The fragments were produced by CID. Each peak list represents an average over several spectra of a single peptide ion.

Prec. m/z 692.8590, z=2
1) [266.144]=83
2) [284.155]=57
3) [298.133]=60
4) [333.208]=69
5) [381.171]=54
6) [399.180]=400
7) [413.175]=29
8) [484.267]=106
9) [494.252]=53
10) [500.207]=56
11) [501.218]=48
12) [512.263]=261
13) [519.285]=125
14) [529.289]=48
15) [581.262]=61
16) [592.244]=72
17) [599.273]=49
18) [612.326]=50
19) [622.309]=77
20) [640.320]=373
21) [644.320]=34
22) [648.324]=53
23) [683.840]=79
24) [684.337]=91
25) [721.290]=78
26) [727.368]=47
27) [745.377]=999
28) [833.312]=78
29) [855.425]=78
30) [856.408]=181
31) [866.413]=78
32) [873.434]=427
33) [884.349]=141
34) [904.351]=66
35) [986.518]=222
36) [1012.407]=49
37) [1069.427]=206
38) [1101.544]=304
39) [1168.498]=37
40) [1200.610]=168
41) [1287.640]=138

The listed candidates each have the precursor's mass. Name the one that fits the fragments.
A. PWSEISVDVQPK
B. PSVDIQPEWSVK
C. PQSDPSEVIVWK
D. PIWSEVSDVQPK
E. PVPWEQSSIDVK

PSVDIQPEWSVK, option B.

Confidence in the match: very high
Ions assigned: 266.144 b3-H2O | 284.155 b3 | 333.208 y3 | 381.171 b4-H2O | 399.180 b4 | 413.175 int. PEW | 484.267 a5 | 494.252 b5-H2O | 500.207 int. PEWS | 512.263 b5 | 519.285 y4 | 599.273 int. PEWSV | 612.326 a6 | 622.309 b6-H2O | 640.320 b6 | 644.320 y11^2 | 648.324 y5 | 683.840 parent-H2O^2 | 684.337 parent-NH3^2 | 727.368 y6-H2O | 745.377 y6 | 855.425 y7-H2O | 856.408 y7-NH3 | 866.413 b8 | 873.434 y7 | 986.518 y8 | 1101.544 y9 | 1200.610 y10 | 1287.640 y11